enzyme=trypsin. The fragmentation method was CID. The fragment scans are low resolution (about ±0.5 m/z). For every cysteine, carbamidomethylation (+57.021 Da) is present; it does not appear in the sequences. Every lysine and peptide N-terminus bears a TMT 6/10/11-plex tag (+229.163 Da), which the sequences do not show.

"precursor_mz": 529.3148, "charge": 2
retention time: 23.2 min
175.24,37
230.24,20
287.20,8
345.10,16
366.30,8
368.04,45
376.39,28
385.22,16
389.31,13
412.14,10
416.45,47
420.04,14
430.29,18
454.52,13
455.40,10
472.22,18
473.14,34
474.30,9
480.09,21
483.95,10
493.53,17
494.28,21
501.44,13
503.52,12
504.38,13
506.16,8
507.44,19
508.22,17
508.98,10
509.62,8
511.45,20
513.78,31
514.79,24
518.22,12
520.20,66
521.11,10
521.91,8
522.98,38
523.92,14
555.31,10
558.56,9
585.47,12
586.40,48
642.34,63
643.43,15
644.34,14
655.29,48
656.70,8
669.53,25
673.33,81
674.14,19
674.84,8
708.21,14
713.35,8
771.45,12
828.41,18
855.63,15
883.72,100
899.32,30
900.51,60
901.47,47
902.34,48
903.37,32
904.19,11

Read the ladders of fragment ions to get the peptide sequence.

At charge 2+, a precursor m/z of 529.3148 gives a neutral mass of 1056.615 Da.

The y ladder begins at 19.018 (water plus a proton) and is read from the C-terminus:
y1 175.24: +156.22 = R
y3 385.22: +209.98 = a gap that may be L/I + P (this step gives no order)
y4 472.22: +87.00 = S
y5 585.47: +113.25 = L/I
y6 642.34: +56.87 = G
y7 771.45: +129.11 = E
Last y ion to MH+: 286.17 = G with the terminal +229.16

Here is the b series, read from the N-terminus and starting from a proton (1.007):
b1 287.20: +286.19 = G with the terminal +229.16
b2 416.45: +129.25 = E
b3 473.14: +56.69 = G
b4 586.40: +113.26 = L/I
b5 673.33: +86.93 = S
b7 883.72: +210.39 = a gap that may be L/I + P (this step gives no order)
What remains between the final b ion and the whole peptide (MH+, less water)? 155.89 = R

Combined: GEGLS[210.39]R. These steps give only the mass of each gap. Leu and Ile weigh the same, so both are written L.

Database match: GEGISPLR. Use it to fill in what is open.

- PL: calculated 210.137, observed 210.39
Total: 1056.613 Da calculated, 1056.615 Da from the precursor.

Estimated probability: 0.99
Fragment ions: y1 (175.24), y3 (385.22), y4 (472.22), y5 (585.47), y6 (642.34), y7 (771.45), b1 (287.20), b2 (416.45), b3 (473.14), b4 (586.40), b5 (673.33), b7 (883.72), p-H2O²⁺ (520.20), b3 iso1 (474.30), y6 iso1 (643.43), b5 iso1 (674.14)